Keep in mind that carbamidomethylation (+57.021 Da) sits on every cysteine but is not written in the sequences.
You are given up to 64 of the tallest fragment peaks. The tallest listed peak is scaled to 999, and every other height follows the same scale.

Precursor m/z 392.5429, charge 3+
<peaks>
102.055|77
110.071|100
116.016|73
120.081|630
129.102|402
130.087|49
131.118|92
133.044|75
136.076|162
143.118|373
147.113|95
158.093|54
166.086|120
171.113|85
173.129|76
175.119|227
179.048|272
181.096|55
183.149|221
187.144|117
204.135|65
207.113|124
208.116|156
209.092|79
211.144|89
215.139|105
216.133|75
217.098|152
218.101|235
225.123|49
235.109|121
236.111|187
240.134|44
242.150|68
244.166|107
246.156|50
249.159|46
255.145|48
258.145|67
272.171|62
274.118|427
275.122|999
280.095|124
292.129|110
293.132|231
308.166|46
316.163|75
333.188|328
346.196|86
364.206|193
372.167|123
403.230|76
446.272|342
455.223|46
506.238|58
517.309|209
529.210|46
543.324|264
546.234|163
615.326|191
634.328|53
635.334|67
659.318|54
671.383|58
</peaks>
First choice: KEQCLALGTR
Match confidence: confident
PTMs: only the fixed ones
Molecular formula: C48H86N16O16S
Calculated mass: 1174.6128 Da
Intensity explained: 18%
Bonds covered: 6 of 9
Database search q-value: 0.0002
Order not shown by the fragments: K1-E2, Q3-C4, G8-T9
Explained peaks: y4 (446.272); y3 (333.188); y1 (175.119); y5 (517.309); b4 (546.234); imm E (102.055); imm C(cam) (133.044); y3-17 (316.163); b2 (258.145); b5 (659.318); y1-17 (158.093); b4-17 (529.210); b2-18 (240.134)

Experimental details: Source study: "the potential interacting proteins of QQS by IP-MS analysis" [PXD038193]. Species of origin: Arabidopsis thaliana. Recorded for this sample: material: anthers; time: flower stage 12-15; genotype: wild type; extract: anti-FLAG immunoprecipitation. Enzyme used for proteolysis: trypsin. Instrument and fragmentation method: LTQ, HCD.